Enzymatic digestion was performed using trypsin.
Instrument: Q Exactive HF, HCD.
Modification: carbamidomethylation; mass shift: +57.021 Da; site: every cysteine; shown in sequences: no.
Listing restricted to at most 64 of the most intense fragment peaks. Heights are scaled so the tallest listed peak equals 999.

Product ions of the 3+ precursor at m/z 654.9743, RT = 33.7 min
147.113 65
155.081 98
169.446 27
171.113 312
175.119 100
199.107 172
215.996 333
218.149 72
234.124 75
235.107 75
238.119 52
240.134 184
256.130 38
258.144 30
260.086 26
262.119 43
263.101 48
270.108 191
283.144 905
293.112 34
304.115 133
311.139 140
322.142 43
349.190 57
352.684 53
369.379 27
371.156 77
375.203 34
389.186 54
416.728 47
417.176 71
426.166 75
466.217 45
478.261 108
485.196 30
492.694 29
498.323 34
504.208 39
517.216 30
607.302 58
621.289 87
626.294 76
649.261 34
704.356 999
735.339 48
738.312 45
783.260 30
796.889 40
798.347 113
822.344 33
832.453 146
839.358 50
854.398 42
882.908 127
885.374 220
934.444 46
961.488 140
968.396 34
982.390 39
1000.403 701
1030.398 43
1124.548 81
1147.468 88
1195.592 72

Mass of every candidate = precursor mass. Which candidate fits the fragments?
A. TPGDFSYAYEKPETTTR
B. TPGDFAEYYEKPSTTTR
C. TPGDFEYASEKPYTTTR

A: TPGDFSYAYEKPETTTR.

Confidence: 0.99
Annotated peaks:
y1 +R 175.119
y4 +TTT 478.261
y5 +E 607.302
y6 +P 704.356
y6^2 352.684
y7 +K 832.453
y7^2 416.728
y8 +E 961.488
y9 +Y 1124.548
y10 +A 1195.592
y13^2 +FSY 796.889
y14^2 +D 854.398
y15^2 +G 882.908
y16^3 +P 621.289
b2 +TP 199.107
b3 +G 256.130
b4 +D 371.156
b8 839.358
b3-18 238.119
a2 171.113
internal-PGD 270.108
internal-SYA 322.142
internal-PGDF 417.176
internal-PGDFS 504.208
Probably mixed in: YFDSGDYNMAK (2+), giving y1 147.113, y2 218.149, b2 311.139, y3 349.190, b3 426.166, y5 626.294, y7 798.347, y8 885.374, y9 1000.403, y10 1147.468